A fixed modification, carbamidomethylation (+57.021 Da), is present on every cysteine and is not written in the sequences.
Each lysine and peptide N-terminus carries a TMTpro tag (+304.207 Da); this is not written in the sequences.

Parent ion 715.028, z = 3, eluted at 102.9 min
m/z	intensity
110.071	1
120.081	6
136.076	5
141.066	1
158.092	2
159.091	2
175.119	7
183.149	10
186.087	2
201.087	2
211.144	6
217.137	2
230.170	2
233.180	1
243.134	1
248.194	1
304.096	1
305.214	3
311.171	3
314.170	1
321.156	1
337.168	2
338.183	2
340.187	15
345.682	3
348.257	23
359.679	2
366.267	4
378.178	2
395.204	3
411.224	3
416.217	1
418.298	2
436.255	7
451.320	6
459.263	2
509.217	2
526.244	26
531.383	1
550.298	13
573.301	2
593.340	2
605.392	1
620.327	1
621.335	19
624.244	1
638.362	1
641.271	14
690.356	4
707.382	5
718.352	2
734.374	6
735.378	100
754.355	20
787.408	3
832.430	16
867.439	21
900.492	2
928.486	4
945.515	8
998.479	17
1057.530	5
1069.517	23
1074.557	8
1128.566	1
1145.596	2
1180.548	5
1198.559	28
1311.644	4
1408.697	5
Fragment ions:
- 175.12: y1
- 338.18: y2
- 395.20: y3
- 526.24: y4
- 641.27: y5
- 754.36: y6
- 867.44: y7
- 998.48: y8
- 1069.52: y9
- 1198.56: y10
- 1311.64: y11
- 1408.70: y12
- 436.26: b1
- 550.30: b2
- 621.34: b3
- 735.38: b4
- 832.43: b5
- 945.52: b6
- 1074.56: b7
- 1145.60: b8
- 158.09: y1-NH3
- 321.16: y2-NH3
- 378.18: y3-NH3
- 509.22: y4-NH3
- 624.24: y5-NH3
- 1180.55: y10-H2O
- 718.35: b4-NH3
- 928.49: b6-NH3
- 1057.53: b7-NH3
- 1128.57: b8-NH3
- 593.34: a3
- 707.38: a4
- 183.15: internal PL-CO
- 186.09: internal NA
- 201.09: internal EA
- 211.14: internal PL
- 243.13: internal LE
- 304.10: internal DMG
- 314.17: internal LEA
- 340.19: internal PLE
- 411.22: internal PLEA
- 136.08: imm(Y)
- 305.21: tag ion
Possible peptides:
* MNANPLEAMLLDMGYR [99%]
Modifications: only the fixed ones
Explained intensity: 84%
Bond coverage: 15 of 15
Source protein: WD and tetratricopeptide repeats protein 1 (Wdtc1, A6ISW4)
Location: 634-649
Protein's organism: Rattus norvegicus
Stretches of unproven order: none

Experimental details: The sample is from Rattus norvegicus. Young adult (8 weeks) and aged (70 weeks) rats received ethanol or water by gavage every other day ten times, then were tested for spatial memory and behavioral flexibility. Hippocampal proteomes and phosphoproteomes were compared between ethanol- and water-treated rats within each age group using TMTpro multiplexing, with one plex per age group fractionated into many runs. Sample conditions: material: hippocampus; time: aged (70 weeks old at start); tmt mix: ethanol gavage and water gavage rats; fraction: 11. For digestion, trypsin was used. MS used: Q Exactive HF.